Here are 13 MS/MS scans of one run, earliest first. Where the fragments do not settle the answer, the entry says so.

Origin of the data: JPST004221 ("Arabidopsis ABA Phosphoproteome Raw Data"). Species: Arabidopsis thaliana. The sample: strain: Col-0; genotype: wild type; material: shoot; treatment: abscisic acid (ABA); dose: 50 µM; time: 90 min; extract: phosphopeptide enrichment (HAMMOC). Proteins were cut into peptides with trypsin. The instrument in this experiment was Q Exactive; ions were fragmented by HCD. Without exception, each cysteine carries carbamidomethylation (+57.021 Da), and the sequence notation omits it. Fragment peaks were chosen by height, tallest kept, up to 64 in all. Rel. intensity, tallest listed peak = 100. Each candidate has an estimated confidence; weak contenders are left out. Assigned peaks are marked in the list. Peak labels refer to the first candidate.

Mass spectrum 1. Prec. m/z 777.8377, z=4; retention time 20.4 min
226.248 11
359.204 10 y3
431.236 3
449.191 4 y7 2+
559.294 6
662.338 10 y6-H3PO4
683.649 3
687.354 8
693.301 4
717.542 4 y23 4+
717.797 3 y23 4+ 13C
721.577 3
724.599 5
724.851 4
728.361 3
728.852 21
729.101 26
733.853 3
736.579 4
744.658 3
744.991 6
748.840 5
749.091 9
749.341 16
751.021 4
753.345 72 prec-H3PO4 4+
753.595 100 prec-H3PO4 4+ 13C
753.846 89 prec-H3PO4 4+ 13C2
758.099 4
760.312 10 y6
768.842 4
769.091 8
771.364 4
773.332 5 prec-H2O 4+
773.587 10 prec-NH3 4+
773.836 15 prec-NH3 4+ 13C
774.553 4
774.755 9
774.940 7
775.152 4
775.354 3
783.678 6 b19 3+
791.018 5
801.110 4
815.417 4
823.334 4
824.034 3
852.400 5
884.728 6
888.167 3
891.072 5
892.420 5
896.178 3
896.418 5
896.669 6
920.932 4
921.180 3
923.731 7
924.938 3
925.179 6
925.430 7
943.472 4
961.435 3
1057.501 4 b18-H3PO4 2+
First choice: KLTTVHS(ph)DNNNRNEFSHHHPHS(ph)PSR
Probability correct: 0.20
Runners-up: KLTTVHSDNNNRNEFS(ph)HHHPHS(ph)PSR 0.15; KLTT(ph)VHSDNNNRNEFSHHHPHS(ph)PSR 0.10; KLT(ph)TVHSDNNNRNEFSHHHPHS(ph)PSR 0.10
Positional isomers that this scan does not fully resolve.

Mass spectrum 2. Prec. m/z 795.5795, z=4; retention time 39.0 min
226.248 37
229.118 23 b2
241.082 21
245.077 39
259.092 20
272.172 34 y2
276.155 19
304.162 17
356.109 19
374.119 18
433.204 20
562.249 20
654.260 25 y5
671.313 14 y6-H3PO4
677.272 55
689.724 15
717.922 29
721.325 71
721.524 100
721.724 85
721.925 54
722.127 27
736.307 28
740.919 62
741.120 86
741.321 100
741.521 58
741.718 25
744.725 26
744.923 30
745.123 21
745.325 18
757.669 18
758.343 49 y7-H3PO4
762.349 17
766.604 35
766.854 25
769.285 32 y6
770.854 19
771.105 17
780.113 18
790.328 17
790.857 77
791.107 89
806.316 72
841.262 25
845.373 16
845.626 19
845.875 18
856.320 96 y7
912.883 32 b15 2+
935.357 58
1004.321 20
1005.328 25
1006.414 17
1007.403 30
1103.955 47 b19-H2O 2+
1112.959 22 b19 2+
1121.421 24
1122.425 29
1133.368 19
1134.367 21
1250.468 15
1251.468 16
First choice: LDEEDEDDDKHLNQQPSESVSDSQS(ph)PR
Probability correct: 0.75
Runners-up: LDEEDEDDDKHLNQQPSESVSDS(ph)QSPR 0.15
Positional isomers that this scan does not fully resolve.

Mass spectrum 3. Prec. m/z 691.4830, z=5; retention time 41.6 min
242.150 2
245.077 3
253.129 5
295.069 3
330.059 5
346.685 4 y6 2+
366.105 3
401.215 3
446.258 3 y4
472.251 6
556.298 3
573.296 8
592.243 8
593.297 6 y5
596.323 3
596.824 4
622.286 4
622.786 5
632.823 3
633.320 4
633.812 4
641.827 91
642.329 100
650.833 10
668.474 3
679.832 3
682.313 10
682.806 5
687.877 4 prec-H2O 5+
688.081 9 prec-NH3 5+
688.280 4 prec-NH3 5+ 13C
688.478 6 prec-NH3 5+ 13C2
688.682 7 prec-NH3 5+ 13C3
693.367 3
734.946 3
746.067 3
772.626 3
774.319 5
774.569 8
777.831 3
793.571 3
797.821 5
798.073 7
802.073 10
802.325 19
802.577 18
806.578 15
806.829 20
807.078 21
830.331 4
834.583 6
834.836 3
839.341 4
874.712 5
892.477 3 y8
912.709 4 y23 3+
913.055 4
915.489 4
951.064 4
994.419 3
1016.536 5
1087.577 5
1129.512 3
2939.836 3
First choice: TEEDENDDEDHEHKDDKTS(ph)PDSIVM(ox)VEAK
Probability correct: 0.50
Runners-up: TEEDENDDEDHEHKDDKT(ph)SPDSIVM(ox)VEAK 0.05
Positional isomers that this scan does not fully resolve.

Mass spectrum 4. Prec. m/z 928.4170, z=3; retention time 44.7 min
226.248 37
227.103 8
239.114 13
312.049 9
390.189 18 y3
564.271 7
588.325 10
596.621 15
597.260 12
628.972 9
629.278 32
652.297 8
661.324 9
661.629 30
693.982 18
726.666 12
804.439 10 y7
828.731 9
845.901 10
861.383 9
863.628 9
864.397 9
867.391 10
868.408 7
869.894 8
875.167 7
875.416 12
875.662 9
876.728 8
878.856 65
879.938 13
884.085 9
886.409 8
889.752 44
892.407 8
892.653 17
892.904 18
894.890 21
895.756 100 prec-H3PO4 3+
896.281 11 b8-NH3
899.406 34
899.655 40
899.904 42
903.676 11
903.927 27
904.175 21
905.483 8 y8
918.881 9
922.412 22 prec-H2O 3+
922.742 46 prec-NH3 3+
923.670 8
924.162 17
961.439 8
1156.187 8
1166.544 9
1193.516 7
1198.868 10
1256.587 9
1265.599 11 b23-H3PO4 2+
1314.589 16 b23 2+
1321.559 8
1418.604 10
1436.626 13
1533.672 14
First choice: NS(ph)SKDDADRETLEAEHTTLVTPHH
Probability correct: 0.30
Runners-up: NSS(ph)KDDADRETLEAEHTTLVTPHH 0.20
Positional isomers that this scan does not fully resolve.

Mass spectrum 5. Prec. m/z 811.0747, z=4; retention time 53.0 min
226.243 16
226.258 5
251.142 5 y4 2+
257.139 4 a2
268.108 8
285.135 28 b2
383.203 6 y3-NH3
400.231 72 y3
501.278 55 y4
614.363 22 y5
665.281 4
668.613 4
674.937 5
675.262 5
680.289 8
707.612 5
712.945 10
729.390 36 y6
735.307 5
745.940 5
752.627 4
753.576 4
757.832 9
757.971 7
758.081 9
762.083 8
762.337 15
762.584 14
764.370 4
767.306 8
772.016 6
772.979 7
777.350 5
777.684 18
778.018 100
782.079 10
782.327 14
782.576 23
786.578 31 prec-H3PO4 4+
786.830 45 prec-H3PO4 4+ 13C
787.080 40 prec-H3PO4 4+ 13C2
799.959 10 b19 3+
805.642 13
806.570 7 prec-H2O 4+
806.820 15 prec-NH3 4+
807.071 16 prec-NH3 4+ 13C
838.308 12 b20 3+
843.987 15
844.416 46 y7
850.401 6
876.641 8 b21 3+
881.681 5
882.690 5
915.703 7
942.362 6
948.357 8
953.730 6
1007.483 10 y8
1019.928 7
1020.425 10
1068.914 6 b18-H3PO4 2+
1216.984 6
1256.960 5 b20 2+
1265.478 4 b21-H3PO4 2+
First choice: FHS(ph)M(ox)EKPQFDHQNS(ph)SGSNYDDLTPQR
Probability correct: 0.20
Runners-up: FHS(ph)M(ox)EKPQFDHQNSS(ph)GSNYDDLTPQR 0.15; FHSM(ox)EKPQFDHQNS(ph)S(ph)GSNYDDLTPQR 0.15; FHSM(ox)EKPQFDHQNS(ph)SGS(ph)NYDDLTPQR 0.10
Positional isomers that this scan does not fully resolve.

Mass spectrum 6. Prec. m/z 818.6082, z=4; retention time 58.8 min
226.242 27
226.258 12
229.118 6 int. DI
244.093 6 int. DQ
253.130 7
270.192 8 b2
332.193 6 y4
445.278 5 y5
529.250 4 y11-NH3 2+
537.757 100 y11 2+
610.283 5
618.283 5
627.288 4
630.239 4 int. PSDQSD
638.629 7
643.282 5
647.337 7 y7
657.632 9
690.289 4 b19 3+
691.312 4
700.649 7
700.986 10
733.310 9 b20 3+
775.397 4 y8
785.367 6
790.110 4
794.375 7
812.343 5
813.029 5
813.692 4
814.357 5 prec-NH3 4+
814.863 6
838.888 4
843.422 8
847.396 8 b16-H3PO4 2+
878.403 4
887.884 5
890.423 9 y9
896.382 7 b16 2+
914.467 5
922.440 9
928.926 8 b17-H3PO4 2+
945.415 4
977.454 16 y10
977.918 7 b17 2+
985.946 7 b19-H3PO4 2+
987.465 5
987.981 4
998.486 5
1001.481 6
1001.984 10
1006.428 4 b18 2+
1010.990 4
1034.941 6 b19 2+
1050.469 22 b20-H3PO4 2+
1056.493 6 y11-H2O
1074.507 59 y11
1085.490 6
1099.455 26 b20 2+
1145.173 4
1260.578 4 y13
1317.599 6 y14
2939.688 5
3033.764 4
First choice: RLPSQHHLS(ph)GS(ph)LSSSGYGGEPSDQSDIGGAK
Probability correct: 0.10
Runners-up: RLPSQHHLSGS(ph)LS(ph)SSGYGGEPSDQSDIGGAK 0.10; RLPSQHHLSGS(ph)LSS(ph)SGYGGEPSDQSDIGGAK 0.10; RLPSQHHLSGSLS(ph)S(ph)SGYGGEPSDQSDIGGAK 0.10
Positional isomers that this scan does not fully resolve.

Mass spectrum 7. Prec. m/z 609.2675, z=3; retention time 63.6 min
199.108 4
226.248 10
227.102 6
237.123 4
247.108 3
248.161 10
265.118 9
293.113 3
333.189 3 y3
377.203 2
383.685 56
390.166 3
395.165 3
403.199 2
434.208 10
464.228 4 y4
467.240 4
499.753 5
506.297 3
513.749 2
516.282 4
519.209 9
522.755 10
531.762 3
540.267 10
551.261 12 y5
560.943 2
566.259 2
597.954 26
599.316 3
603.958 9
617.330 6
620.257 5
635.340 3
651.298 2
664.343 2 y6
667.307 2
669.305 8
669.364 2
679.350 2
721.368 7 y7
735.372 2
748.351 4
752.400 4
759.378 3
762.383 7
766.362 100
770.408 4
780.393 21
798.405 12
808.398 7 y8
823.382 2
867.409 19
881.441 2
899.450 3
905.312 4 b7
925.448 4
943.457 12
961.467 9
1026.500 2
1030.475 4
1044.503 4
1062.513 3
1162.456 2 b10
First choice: KYSS(ph)M(ox)PDISGLSMSAR
Probability correct: 0.45
Runners-up: KY(ph)SSM(ox)PDISGLSMSAR 0.30; KYS(ph)SM(ox)PDISGLSMSAR 0.15
Positional isomers that this scan does not fully resolve.
Probable co-eluting peptide: EYKLTYYTPEYETK/3 at m/z 609.96, with y2 248.16, b2 293.11, y3 377.20, y4 540.27, b5 635.34, y5 669.31, y6 766.36, b6 798.41, y7 867.41, b7 961.47, y8 1030.48, b8 1062.51

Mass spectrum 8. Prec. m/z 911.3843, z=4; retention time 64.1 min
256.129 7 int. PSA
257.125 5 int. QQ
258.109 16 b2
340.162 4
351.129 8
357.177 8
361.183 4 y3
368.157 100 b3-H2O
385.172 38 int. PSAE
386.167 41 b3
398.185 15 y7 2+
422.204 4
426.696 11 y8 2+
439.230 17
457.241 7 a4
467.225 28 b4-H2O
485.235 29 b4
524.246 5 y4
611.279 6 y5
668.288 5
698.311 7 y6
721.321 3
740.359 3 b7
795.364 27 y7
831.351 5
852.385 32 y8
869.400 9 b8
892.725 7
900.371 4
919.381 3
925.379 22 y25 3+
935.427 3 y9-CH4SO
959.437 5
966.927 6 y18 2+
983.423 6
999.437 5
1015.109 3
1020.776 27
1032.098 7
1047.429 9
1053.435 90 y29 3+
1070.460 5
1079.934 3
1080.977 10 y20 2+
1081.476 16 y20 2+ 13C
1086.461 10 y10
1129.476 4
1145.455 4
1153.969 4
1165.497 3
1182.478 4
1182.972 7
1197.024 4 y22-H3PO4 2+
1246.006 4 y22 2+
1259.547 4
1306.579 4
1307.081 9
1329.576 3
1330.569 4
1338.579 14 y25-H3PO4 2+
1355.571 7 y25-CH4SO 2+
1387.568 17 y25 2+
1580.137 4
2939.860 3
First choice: EQQVPSAEPGEYS(ph)PMPHHSSLSTSM(ox)GPSSYEGR
Probability correct: 0.60
Runners-up: EQQVPSAEPGEYS(ph)PM(ox)PHHSSLSTSMGPSSYEGR 0.35
Positional isomers that this scan does not fully resolve.

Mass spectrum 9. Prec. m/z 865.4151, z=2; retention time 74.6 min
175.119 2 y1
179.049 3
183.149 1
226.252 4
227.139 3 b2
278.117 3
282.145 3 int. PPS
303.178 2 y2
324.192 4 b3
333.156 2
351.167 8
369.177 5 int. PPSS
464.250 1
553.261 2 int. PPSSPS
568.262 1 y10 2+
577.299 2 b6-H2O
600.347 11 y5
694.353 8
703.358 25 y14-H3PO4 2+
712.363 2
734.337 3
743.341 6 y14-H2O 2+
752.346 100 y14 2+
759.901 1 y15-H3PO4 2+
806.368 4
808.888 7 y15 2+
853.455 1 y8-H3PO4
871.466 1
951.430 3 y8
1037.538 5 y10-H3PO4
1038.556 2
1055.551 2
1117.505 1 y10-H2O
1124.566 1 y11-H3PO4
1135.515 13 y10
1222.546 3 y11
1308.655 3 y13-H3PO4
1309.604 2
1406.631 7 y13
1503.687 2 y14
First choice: (ac)-ALPPSSPSPSS(ph)PSLQR
Probability correct: 0.65
Runners-up: (ac)-ALPPSSPS(ph)PSSPSLQR 0.15; (ac)-ALPPSSPSPS(ph)SPSLQR 0.15
Positional isomers that this scan does not fully resolve.

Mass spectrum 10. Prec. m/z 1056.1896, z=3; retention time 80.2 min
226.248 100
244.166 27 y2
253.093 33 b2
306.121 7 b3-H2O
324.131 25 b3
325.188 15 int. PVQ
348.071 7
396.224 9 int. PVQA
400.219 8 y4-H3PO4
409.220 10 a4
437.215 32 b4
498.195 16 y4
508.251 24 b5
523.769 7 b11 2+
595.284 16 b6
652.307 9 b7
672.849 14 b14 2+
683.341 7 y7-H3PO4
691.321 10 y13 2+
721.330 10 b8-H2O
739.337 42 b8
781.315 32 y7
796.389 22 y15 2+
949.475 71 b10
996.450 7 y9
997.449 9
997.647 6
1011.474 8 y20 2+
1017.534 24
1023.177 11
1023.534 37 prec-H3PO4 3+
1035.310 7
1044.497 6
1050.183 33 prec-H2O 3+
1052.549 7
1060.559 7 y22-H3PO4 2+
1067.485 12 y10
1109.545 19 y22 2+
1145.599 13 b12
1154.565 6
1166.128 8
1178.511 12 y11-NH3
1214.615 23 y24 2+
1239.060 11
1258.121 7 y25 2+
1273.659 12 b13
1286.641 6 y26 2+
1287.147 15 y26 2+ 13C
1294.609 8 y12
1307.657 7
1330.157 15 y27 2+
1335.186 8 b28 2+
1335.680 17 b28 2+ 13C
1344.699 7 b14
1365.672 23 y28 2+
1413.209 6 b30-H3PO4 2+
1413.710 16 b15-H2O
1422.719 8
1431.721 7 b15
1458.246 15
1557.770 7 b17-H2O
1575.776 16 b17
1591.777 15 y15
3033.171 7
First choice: HDAIASGSPLPVQASGSPLSVQASKPADSS(ph)PK
Probability correct: 0.75
Runners-up: HDAIASGSPLPVQASGSPLSVQASKPADS(ph)SPK 0.20
Positional isomers that this scan does not fully resolve.

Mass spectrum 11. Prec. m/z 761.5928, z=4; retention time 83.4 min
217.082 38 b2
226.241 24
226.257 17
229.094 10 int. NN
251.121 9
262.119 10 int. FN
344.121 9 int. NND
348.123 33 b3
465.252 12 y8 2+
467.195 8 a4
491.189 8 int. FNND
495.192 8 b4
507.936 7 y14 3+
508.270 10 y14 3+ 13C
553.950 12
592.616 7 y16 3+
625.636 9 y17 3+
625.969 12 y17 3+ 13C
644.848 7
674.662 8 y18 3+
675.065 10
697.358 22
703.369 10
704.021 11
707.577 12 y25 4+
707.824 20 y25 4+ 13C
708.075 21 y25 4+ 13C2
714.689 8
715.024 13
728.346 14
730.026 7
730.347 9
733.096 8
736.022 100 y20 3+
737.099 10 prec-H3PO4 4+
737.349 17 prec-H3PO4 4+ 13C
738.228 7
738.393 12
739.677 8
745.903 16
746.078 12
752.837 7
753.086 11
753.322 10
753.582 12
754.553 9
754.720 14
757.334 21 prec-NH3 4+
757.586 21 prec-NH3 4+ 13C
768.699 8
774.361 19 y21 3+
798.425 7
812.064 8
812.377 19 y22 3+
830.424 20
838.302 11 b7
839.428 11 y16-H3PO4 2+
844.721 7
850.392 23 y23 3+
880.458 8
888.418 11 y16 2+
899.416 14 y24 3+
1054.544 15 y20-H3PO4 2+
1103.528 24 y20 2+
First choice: TDMFNNDPSFVSS(ph)PHSTGIPGSM(ox)RPLR
Probability correct: 0.60
Runners-up: TDMFNNDPSFVS(ph)SPHSTGIPGSM(ox)RPLR 0.15; TDMFNNDPSFVSSPHS(ph)TGIPGSM(ox)RPLR 0.10
Positional isomers that this scan does not fully resolve.

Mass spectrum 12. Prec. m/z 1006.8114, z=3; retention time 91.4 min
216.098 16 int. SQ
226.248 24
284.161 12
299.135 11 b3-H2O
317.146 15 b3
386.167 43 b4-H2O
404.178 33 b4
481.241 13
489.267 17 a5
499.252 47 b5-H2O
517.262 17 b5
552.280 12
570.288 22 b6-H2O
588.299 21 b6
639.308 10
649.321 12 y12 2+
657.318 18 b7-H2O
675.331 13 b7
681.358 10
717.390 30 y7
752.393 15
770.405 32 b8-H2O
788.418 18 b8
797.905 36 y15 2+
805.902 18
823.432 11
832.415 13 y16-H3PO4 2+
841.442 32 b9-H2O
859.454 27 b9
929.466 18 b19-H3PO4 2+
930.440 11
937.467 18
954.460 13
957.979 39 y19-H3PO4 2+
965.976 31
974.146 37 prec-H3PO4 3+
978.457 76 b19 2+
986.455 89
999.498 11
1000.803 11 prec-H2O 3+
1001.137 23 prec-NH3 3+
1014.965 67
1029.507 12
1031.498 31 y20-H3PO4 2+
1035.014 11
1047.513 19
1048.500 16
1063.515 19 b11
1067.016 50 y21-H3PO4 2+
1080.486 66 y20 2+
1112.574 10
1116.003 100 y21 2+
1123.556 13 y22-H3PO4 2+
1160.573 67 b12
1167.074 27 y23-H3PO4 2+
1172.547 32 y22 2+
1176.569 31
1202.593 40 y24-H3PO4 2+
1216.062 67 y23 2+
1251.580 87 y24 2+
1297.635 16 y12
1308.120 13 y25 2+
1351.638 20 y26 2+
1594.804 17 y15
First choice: TSQSIASLAM(ox)GPPS(ph)PSLHPSMQPSSSALR
Probability correct: 0.85
Runners-up: TSQSIASLAMGP(ox)PS(ph)PSLHPSMQPSSSALR 0.05; TSQSIASLAMGPP(ox)S(ph)PSLHPSMQPSSSALR 0.05
Positional isomers that this scan does not fully resolve.

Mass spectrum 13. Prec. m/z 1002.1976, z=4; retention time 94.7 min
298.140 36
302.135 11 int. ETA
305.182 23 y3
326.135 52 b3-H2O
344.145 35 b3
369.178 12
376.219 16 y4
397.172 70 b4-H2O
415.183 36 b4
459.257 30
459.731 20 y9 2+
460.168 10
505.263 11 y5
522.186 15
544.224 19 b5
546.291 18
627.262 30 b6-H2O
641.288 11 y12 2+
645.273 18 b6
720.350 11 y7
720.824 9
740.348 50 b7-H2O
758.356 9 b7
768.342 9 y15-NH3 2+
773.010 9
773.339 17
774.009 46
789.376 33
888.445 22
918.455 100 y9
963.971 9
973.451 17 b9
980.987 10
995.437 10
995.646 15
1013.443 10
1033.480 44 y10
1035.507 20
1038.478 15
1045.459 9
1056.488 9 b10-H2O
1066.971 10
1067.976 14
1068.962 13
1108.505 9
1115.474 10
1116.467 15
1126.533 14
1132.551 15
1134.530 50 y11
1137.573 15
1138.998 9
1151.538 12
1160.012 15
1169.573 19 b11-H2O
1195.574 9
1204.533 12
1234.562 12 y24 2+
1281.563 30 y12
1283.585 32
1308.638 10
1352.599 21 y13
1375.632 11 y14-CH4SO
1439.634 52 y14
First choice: (ac)-AETAETINTTISS(ph)PPPESESSTTISAM(ox)TDPTSQEAASK
Probability correct: 0.45
Runners-up: (ac)-AETAETINTT(ph)ISSPPPESESSTTISAM(ox)TDPTSQEAASK 0.10; (ac)-AETAETINTTIS(ph)SPPPESESSTTISAM(ox)TDPTSQEAASK 0.10; (ac)-AETAETINTTISSPPPES(ph)ESSTTISAM(ox)TDPTSQEAASK 0.05
Positional isomers that this scan does not fully resolve.